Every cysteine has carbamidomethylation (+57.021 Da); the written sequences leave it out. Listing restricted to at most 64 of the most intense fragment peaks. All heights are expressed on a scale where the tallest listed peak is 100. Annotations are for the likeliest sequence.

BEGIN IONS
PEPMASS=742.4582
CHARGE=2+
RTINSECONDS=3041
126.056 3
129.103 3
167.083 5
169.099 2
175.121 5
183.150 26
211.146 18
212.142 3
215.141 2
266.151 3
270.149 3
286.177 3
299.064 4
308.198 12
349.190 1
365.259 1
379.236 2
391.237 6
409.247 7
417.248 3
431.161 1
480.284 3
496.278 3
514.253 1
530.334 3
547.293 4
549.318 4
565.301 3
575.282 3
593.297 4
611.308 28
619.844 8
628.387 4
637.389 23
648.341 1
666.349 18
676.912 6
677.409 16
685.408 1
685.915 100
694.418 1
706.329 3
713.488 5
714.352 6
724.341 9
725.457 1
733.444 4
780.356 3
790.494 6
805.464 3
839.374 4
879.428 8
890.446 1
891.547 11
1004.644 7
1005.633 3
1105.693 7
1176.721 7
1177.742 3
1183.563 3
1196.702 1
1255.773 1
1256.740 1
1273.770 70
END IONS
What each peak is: 175.121: y1, 549.318: y4, 677.409: y5, 790.494: y6, 891.547: y7, 1004.644: y8, 1105.693: y9, 1176.721: y10, 1273.770: y11, 637.389: y11 2+, 685.915: y12 2+, 211.146: b2, 308.198: b3, 379.236: b4, 480.284: b5, 694.418: b7, 1255.773: y11-H2O, 1256.740: y11-NH3, 628.387: y11-H2O 2+, 676.912: y12-H2O 2+, 183.150: a2, 733.444: parent-H2O 2+, 169.099: PA internal, 215.141: TL internal, 266.151: PPA internal, 270.149: PAT internal, 286.177: ATL internal
Top candidate: LPPATLTLKQFVR, almost certain, 99%
Chemical formula: C70H118N18O17
Theoretical neutral mass: 1482.8922 Da
Mass error: +6.5 ppm
Source protein: LYR motif-containing protein 2 (LYRM2, Q9NU23)
Organism: Homo sapiens
Precursor neutral mass: 1482.902 Da
Order not shown by the fragments: Q10-V12

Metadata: Origin (species): Homo sapiens. Protease for the digest: trypsin. For these spectra the fragmentation method was HCD.